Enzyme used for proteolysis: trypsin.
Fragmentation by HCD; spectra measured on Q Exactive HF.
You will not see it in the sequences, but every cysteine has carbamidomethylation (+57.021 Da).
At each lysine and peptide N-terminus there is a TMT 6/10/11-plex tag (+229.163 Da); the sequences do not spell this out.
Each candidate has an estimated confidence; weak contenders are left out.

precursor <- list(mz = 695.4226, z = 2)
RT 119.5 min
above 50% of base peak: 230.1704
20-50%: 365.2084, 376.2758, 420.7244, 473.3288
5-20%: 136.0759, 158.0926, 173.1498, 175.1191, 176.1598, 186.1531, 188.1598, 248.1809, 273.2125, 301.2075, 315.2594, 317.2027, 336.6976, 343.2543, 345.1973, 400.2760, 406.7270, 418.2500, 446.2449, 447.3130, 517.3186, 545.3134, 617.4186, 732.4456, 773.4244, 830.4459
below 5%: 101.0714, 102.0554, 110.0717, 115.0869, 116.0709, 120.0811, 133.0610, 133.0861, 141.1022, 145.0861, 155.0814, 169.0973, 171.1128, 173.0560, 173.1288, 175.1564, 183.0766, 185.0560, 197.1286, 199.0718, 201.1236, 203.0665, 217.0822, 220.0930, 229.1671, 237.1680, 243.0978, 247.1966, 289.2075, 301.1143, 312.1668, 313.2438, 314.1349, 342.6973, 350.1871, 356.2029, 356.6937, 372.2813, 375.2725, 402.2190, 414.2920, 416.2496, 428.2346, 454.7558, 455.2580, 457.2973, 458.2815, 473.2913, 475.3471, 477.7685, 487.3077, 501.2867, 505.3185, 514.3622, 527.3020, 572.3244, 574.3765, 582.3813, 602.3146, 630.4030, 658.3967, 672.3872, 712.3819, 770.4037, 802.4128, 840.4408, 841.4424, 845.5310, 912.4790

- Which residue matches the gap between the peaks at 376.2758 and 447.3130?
  Gap of 71.0372 observed, consistent with residue mass 71.0371 for alanine (A).

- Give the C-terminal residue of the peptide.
  K = lysine.

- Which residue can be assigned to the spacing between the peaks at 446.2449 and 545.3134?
  A residue mass of 99.0684, that of valine (V), matches the observed gap of 99.0685.

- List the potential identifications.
  DTVIDGIAK
Match probability: 99%
Other candidates: none

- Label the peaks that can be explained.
  230.1704 → whole tag
317.2027 → a1
345.1973 → b1
376.2758 → y1
418.2500 → a2
428.2346 → b2-H2O
446.2449 → b2
447.3130 → y2
517.3186 → a3
527.3020 → b3-H2O
545.3134 → b3
617.4186 → y4
630.4030 → a4
658.3967 → b4
732.4456 → y5
773.4244 → b5
830.4459 → b6
845.5310 → y6

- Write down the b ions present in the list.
  b1, b2, b3, b4, b5 and b6.

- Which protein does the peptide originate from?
  Acyl-CoA dehydrogenase family member 11 (EMIHUDRAFT_441547, R1DF70), residues 727 to 735; it is shared, with other genes numbering 1.

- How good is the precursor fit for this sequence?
  The theoretical value, m/z 695.4213, yields a relative error of +1.8 ppm.

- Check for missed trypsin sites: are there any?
  None.